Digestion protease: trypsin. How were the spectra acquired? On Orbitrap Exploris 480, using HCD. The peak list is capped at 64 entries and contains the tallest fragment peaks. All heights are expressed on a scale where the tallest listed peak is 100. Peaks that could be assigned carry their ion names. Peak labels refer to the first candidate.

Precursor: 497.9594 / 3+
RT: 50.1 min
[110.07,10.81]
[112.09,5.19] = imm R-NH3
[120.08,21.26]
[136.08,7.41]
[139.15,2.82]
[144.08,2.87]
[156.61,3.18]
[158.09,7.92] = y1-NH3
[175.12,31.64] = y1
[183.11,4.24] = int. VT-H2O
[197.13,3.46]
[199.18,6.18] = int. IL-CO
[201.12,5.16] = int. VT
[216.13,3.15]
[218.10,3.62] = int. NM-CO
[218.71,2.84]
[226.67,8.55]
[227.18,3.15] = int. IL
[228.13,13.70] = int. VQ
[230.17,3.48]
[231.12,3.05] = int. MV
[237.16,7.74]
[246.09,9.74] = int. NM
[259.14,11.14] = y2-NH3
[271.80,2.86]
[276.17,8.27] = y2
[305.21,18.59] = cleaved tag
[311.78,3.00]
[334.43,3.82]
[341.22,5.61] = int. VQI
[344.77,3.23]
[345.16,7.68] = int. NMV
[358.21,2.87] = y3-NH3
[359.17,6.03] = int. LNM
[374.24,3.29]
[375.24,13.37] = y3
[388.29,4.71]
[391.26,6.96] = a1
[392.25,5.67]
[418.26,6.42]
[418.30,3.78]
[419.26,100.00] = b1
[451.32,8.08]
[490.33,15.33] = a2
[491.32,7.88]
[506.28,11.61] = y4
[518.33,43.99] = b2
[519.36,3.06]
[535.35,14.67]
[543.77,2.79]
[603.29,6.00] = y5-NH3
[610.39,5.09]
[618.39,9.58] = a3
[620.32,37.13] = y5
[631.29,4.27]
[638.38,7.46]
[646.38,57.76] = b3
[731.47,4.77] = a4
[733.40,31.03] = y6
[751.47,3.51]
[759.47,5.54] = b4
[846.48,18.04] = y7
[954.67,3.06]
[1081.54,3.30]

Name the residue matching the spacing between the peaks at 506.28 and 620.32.
A difference of 114.04 is observed; it matches asparagine (N), residue mass 114.04.

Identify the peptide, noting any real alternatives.
[+304.2071]-NVQILNMVTR [99%]

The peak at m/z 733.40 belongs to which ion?
m/z: 733.40 | Ion: y6 | Description: the last 6 residues (LNMVTR), charge 1+